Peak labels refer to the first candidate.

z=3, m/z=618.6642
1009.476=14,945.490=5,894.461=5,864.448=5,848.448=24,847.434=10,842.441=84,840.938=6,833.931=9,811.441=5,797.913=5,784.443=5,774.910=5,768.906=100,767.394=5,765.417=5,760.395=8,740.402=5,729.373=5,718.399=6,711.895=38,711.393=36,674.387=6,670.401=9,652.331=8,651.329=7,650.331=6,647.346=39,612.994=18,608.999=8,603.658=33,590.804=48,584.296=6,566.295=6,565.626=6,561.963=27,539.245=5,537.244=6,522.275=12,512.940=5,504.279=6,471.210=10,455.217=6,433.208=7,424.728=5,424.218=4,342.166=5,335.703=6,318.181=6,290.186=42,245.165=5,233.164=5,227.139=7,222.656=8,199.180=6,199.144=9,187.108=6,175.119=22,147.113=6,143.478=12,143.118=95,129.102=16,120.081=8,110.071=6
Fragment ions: y1 at 175.119 | y3^2 at 222.656 | y5 at 670.401 | y5^2 at 335.703 | y6 at 784.443 | y8^2 at 522.275 | y9^2 at 590.804 | y10^2 at 647.346 | y11^2 at 711.393 | y12^2 at 768.906 | y12^3 at 512.940 | y13^2 at 842.441 | y13^3 at 561.963 | b2 at 318.181 | b3 at 433.208 | b5 at 674.387 | b6 at 811.441 | y12-NH3^2 at 760.395 | y13-NH3^2 at 833.931 | a1 at 143.118 | a2 at 290.186 | precursor-NH3^3 at 612.994 | internal FDKI at 504.279 | imm(H) at 110.071 | imm(F) at 120.081 | y11^2 iso1 at 711.895
Best hit: (cam)-LFDKIHC(cam)VNPEIRR 80%
Observed mass: 1852.971 Da

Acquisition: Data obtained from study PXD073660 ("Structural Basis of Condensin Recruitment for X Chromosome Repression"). Sampled organism(s): Caenorhabditis elegans. Experimental condition: treatment: BS3 cross-linking; dose: 0.5 mM BS3; extract: in-gel trypsin digest of cross-linked bands. Proteins were digested with trypsin. Which instrument? Orbitrap Ascend.